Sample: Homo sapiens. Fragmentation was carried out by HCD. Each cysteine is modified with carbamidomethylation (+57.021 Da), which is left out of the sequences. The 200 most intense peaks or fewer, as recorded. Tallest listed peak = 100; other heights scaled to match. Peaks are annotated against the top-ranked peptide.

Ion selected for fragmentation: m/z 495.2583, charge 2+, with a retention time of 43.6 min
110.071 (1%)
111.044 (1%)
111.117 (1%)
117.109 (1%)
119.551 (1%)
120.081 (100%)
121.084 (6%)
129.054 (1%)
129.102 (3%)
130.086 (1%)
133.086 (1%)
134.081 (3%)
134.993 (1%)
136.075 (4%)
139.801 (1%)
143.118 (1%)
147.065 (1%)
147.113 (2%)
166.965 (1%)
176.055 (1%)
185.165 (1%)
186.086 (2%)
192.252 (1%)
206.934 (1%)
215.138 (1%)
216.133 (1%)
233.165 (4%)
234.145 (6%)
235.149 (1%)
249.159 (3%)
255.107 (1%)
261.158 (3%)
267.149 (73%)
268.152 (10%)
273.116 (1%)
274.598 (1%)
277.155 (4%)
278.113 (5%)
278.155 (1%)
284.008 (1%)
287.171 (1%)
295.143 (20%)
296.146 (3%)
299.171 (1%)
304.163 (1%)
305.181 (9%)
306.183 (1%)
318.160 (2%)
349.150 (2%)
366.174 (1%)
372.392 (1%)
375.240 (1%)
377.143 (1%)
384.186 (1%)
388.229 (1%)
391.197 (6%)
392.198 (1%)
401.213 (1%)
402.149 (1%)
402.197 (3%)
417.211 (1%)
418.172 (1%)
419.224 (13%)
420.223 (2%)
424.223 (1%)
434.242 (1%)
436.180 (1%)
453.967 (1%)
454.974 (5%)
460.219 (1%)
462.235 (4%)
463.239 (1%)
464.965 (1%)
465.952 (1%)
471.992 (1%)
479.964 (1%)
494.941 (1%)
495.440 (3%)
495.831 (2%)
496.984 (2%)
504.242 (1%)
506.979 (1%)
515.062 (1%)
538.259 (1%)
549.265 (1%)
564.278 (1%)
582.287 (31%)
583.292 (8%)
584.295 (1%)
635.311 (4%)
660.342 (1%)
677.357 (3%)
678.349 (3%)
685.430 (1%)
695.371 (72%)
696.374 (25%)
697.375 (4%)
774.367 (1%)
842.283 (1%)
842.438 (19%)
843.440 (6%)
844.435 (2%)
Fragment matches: 147.113: y1 | 234.145: y2 | 305.181: y3 | 419.224: y4 | 582.287: y5 | 695.371: y6 | 842.438: y7 | 295.143: b2 | 129.102: y1-H2O | 130.086: y1-NH3 | 216.133: y2-H2O | 287.171: y3-H2O | 401.213: y4-H2O | 402.197: y4-NH3 | 564.278: y5-H2O | 677.357: y6-H2O | 678.349: y6-NH3 | 267.149: a2 | 186.086: int(NA) | 233.165: int(FL-CO) | 249.159: int(LY-CO) | 261.158: int(FL) | 277.155: int(LY) | 278.113: int(YN) | 349.150: int(YNA) | 391.197: int(LYN) | 424.223: int(FLY) | 436.180: int(YNAS) | 462.235: int(LYNA) | 120.081: Imm-F | 136.075: Imm-Y | 121.084: Imm-F M+1 | 235.149: y2 M+1 | 268.152: a2 M+1 | 278.155: int(LY) M+1 | 296.146: b2 M+1 | 306.183: y3 M+1 | 392.198: int(LYN) M+1 | 420.223: y4 M+1 | 463.239: int(LYNA) M+1 | 583.292: y5 M+1 | 584.295: y5 M+2 | 696.374: y6 M+1 | 697.375: y6 M+2 | 843.440: y7 M+1
Possible sequences:
* FFLYNASK - 99%
PTMs: none; Precursor mass error: +0.2 ppm; Matched intensity: 90%; Taxon: Homo sapiens; Measured neutral mass: 988.502 Da; Order not shown by the fragments: none